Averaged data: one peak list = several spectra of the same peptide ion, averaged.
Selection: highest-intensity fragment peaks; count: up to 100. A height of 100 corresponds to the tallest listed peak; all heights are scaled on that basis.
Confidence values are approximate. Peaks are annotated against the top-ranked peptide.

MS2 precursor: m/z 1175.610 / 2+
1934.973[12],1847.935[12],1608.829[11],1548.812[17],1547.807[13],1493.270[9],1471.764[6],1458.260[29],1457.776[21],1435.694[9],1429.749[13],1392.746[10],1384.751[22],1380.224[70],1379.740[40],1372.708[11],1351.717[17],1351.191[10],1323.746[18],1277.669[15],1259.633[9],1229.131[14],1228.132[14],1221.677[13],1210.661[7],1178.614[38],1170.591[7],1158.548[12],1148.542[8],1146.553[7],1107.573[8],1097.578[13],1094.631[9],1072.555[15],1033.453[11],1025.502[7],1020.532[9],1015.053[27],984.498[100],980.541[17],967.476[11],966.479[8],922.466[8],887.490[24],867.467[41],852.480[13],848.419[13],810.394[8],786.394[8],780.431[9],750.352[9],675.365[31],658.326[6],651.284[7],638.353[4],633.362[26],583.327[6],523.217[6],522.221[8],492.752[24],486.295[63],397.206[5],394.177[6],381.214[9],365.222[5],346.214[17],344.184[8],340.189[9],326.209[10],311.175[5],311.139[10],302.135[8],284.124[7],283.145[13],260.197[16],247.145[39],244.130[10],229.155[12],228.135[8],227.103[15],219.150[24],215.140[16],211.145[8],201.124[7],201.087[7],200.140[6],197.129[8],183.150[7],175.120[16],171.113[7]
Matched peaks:
mz,ion
486.295,y4
867.467,y7
247.145,b2
633.362,y5
219.150,a2
1384.751,y11
980.541,y8
346.214,b3
1548.812,y12 isotope
260.197,y2
1221.677,y10
1547.807,y12
1847.935,b16-NH3
967.476,y16²⁺
780.431,y6
340.189,int PEL
966.479,b9
786.394,b8-NH3
658.326,b7-NH3
First choice: FVVASGNQYYQLISFFPELK, firm, 99%
Modified residues: none; Molecular formula: C114H164N24O30; Theoretical neutral mass: 2349.2045 Da; Backbone bonds with an ion: 12 of 19; From protein: Sugar phosphatase YbiV (ybiV, P75792); Protein's organism: Escherichia coli

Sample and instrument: Material from Escherichia coli was analysed. The fragments were produced by HCD.